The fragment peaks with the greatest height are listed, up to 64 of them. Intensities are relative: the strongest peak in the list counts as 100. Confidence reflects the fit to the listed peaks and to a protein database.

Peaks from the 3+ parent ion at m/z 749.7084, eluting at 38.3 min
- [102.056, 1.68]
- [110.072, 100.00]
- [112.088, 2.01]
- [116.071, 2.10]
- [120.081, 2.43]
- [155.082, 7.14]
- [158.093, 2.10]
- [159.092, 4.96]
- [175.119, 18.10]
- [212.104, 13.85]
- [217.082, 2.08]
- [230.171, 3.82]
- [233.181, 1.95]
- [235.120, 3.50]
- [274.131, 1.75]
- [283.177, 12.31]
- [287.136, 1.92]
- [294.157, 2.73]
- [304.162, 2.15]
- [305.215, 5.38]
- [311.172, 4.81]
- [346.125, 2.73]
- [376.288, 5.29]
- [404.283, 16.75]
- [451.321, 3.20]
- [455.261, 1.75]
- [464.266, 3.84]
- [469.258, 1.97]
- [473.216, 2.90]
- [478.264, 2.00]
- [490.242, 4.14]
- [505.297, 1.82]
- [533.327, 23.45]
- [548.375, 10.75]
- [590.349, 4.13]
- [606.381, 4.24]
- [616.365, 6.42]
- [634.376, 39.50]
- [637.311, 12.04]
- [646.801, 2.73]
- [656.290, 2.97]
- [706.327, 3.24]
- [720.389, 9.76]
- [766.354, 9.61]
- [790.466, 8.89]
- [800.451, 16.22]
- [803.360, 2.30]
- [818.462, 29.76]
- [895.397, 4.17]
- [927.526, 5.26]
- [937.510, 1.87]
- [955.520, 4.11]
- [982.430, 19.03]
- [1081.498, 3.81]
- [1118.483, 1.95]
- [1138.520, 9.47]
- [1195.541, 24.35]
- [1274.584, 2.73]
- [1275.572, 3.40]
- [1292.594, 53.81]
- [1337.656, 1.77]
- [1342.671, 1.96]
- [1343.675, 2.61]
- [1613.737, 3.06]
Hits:
  (+304.21)-VETPSHPGGVSEEFWER (prob. 0.99)
Molecular formula: C94[13C]7H148N24[15N]2O32; Monoisotopic mass: 2246.0929 Da; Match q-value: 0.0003; Neutral mass: 2246.103 Da
Labelled peaks:
- [102.056, 1.68] "imm. E"
- [110.072, 100.00] "imm. H"
- [112.088, 2.01] "imm. R-NH3"
- [116.071, 2.10] "n/a"
- [120.081, 2.43] "imm. F"
- [155.082, 7.14] "int. PG"
- [158.093, 2.10] "y1-NH3"
- [159.092, 4.96] "imm. W"
- [175.119, 18.10] "y1"
- [212.104, 13.85] "int. PGG"
- [217.082, 2.08] "int. SE"
- [230.171, 3.82] "n/a"
- [233.181, 1.95] "n/a"
- [235.120, 3.50] "int. HP"
- [274.131, 1.75] "n/a"
- [283.177, 12.31] "n/a"
- [287.136, 1.92] "y2-NH3"
- [294.157, 2.73] "n/a"
- [304.162, 2.15] "y2"
- [305.215, 5.38] "intact tag"
- [311.172, 4.81] "int. PGGV"
- [346.125, 2.73] "int. SEE"
- [376.288, 5.29] "a1"
- [404.283, 16.75] "b1"
- [451.321, 3.20] "n/a"
- [455.261, 1.75] "n/a"
- [464.266, 3.84] "n/a"
- [469.258, 1.97] "b6-H2O^2"
- [473.216, 2.90] "y3-NH3"
- [478.264, 2.00] "b6^2"
- [490.242, 4.14] "y3"
- [505.297, 1.82] "n/a"
- [533.327, 23.45] "b2"
- [548.375, 10.75] "n/a"
- [590.349, 4.13] "n/a"
- [606.381, 4.24] "a3"
- [616.365, 6.42] "b3-H2O"
- [634.376, 39.50] "b3"
- [637.311, 12.04] "y4"
- [646.801, 2.73] "y11^2"
- [656.290, 2.97] "n/a"
- [706.327, 3.24] "y12-H2O^2"
- [720.389, 9.76] "n/a"
- [766.354, 9.61] "y5"
- [790.466, 8.89] "a5"
- [800.451, 16.22] "b5-H2O"
- [803.360, 2.30] "n/a"
- [818.462, 29.76] "b5"
- [895.397, 4.17] "y6"
- [927.526, 5.26] "a6"
- [937.510, 1.87] "b6-H2O"
- [955.520, 4.11] "b6"
- [982.430, 19.03] "y7"
- [1081.498, 3.81] "y8"
- [1118.483, 1.95] "n/a"
- [1138.520, 9.47] "y9"
- [1195.541, 24.35] "y10"
- [1274.584, 2.73] "y11-H2O"
- [1275.572, 3.40] "y11-NH3"
- [1292.594, 53.81] "y11"
- [1337.656, 1.77] "n/a"
- [1342.671, 1.96] "n/a"
- [1343.675, 2.61] "n/a"
- [1613.737, 3.06] "y14"

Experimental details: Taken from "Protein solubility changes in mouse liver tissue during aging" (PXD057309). The sample analysed here came from Mus musculus. Experimental condition: run type: fraction series; material: liver; fraction: 22. For digestion, trypsin was used. Mass spectrometer Orbitrap Exploris 480, fragmentation HCD.